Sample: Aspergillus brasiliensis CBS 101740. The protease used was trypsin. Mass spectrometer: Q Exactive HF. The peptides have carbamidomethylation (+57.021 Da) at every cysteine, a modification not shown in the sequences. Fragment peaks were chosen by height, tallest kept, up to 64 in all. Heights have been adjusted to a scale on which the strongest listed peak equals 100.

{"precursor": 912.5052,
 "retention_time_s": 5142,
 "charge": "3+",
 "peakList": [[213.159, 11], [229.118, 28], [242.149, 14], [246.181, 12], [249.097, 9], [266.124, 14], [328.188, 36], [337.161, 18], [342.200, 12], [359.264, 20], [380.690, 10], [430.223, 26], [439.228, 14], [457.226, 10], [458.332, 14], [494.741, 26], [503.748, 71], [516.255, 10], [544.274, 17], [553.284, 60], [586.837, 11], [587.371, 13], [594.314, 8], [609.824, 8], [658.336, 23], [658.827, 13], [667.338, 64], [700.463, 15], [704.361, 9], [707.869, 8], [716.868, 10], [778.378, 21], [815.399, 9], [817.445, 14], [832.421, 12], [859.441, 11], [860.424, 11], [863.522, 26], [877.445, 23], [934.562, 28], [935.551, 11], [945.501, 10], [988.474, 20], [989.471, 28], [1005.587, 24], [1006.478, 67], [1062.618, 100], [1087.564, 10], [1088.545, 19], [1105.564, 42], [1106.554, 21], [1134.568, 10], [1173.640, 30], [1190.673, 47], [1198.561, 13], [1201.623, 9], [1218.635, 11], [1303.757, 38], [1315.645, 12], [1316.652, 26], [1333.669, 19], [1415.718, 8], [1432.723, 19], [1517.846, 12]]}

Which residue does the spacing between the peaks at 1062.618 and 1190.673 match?
The difference is 128.055, which corresponds to glutamine (Q), residue mass 128.059.

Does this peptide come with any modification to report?
Modifications to report: none.

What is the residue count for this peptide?
Residues: 26.

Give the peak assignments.
1062.618,y_10
503.748,b_10^2+
1006.478,b_10
667.338,b_13^2+
553.284,b_11^2+
1190.673,y_11
1105.564,b_11
1303.757,y_12
328.188,int(VEV)
1173.640,y_11-NH3
229.118,int(VE)
989.471,b_10-NH3
934.562,y_8
494.741,b_10-H2O^2+
863.522,y_7
430.223,b_9-H2O^2+
1316.652,b_13-NH3
1005.587,y_9
877.445,b_9
658.336,b_13-H2O^2+
778.378,b_8
359.264,y_3
988.474,b_10-H2O
1333.669,b_13
1432.723,b_14
1088.545,b_11-NH3
337.161,b_3
544.274,b_11-H2O^2+
700.463,y_6
458.332,y_4
266.124,b_2
439.228,b_9^2+
242.149,int(IQ)
587.371,y_5
658.827,b_13-NH3^2+
1315.645,b_13-H2O
246.181,y_2
342.200,int(EVI)
1517.846,y_14
213.159,int(VI)
586.837,y_11-H2O^2+
859.441,b_9-H2O
1218.635,b_12
860.424,b_9-NH3
716.868,b_14^2+
516.255,b_5-NH3
1087.564,b_11-H2O
380.690,b_8-H2O^2+
457.226,int(EVID)
1201.623,b_12-NH3
249.097,b_2-NH3
1415.718,b_14-NH3
707.869,b_14-H2O^2+
609.824,b_12^2+

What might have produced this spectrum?
QHAPVSGTVEVIDVIQGAAYLEVLVK
ID confidence: 99%

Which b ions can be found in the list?
b2, b3, b8, b9, b10, b11, b12, b13 and b14.